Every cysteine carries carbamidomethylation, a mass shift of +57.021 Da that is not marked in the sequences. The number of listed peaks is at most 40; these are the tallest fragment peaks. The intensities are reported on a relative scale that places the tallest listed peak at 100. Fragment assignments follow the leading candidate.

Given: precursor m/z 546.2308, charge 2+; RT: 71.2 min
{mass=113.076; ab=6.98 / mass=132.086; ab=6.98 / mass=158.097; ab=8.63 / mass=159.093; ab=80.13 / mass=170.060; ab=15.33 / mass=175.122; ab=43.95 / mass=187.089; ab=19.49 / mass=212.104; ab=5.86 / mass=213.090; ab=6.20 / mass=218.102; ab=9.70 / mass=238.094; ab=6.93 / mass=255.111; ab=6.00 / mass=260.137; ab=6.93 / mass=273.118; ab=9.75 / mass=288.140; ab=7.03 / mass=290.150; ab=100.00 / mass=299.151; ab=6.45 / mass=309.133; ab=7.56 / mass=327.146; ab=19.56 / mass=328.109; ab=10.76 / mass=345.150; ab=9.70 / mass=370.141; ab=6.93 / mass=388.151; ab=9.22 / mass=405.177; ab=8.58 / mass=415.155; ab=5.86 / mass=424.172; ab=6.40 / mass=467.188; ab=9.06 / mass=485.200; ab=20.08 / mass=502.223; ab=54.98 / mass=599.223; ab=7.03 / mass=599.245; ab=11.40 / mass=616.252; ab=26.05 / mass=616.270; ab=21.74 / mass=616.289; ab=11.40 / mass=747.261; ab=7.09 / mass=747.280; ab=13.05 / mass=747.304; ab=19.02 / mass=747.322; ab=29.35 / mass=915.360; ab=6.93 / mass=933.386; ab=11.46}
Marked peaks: {"y1": 175.122, "y2": 290.150, "y3": 405.177, "y4": 502.223, "y5": 616.270, "y6": 747.304, "y7": 933.386, "b3": 345.150, "y2-NH3": 273.118, "y3-NH3": 388.151, "y4-NH3": 485.200, "y5-NH3": 599.245, "y7-H2O": 915.360, "b3-H2O": 327.146, "internal NP": 212.104, "imm(W)": 159.093}
Putative peptide: GTWMNPDDR
Est. probability: 0.99
Modifications: none | Bond coverage: 7 of 8 | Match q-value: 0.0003 | Neutral mass: 1090.447 Da

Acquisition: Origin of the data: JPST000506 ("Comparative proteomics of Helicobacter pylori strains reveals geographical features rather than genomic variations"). The proteins underwent trypsin digestion.